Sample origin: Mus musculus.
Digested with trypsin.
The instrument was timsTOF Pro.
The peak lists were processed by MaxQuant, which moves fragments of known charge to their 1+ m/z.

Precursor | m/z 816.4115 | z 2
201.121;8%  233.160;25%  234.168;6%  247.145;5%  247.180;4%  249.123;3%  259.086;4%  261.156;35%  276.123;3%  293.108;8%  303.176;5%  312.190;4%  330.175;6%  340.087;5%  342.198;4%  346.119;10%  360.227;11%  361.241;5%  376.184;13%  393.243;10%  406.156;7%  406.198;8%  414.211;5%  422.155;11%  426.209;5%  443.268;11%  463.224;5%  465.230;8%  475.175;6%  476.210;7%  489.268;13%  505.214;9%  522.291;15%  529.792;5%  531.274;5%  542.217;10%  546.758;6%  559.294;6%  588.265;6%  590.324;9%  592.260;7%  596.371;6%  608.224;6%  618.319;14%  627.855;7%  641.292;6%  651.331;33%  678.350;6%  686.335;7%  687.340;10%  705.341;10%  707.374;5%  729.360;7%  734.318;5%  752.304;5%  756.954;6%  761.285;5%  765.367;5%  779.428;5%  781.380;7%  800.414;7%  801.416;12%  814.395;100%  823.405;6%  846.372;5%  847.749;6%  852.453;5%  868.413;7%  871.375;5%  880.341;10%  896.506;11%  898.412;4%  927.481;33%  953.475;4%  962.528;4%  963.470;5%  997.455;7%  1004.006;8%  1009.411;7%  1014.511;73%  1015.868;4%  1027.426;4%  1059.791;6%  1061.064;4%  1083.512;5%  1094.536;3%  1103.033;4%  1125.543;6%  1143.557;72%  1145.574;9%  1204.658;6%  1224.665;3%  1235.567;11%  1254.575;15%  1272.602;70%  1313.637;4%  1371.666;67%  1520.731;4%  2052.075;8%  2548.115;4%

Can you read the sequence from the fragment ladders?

Precursor: m/z 816.4115; charge: 2+; neutral mass: 1630.808 Da.

Reading from the C-terminal end, the y series starts at water plus a proton (19.018):
y 393.243: +374.225 = a stretch of undetermined residues
y 522.291: +129.048 = E
y 651.331: +129.040 = E
y 814.395: +163.064 = Y
y 927.481: +113.086 = L/I
y 1014.511: +87.030 = S
y 1143.557: +129.046 = E
y 1272.602: +129.045 = E
y 1371.666: +99.064 = V
From the final y ion to the whole peptide (MH+): 260.15 = possibly F + L/I (order not shown)

From the N-terminus, the b series, with one proton (1.007) as its origin:
b2 261.156: +260.149 = possibly F + L/I (order not shown)
b3 360.227: +99.071 = V
b4 489.268: +129.041 = E
b5 618.319: +129.051 = E
b6 705.341: +87.022 = S

What the steps support is [260.149 Da]VEESLYEE[374.225 Da]; they leave the rest open. L = Leu or Ile.

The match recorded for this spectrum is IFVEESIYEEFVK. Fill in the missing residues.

260.149 Da is IF, whose residues add up to 260.152.
374.225 Da is FVK, whose residues add up to 374.232.
Calculated mass 1630.813 Da; observed 1630.808 Da.

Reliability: 99%
Fragment annotation: {"814.395": "y6", "1014.511": "y8", "1143.557": "y9", "1272.602": "y10", "1371.666": "y11", "261.156": "b2", "651.331": "y5", "927.481": "y7", "1254.575": "y10-H2O", "522.291": "y4", "618.319": "b5", "489.268": "b4", "376.184": "internal FVE", "422.155": "internal YEE", "360.227": "b3", "393.243": "y3", "687.340": "b6-H2O", "705.341": "b6", "406.198": "internal IYE", "201.121": "internal SI", "686.335": "y11²⁺", "800.414": "b7-H2O", "1125.543": "y9-H2O", "963.470": "b8-H2O", "247.145": "internal FV"}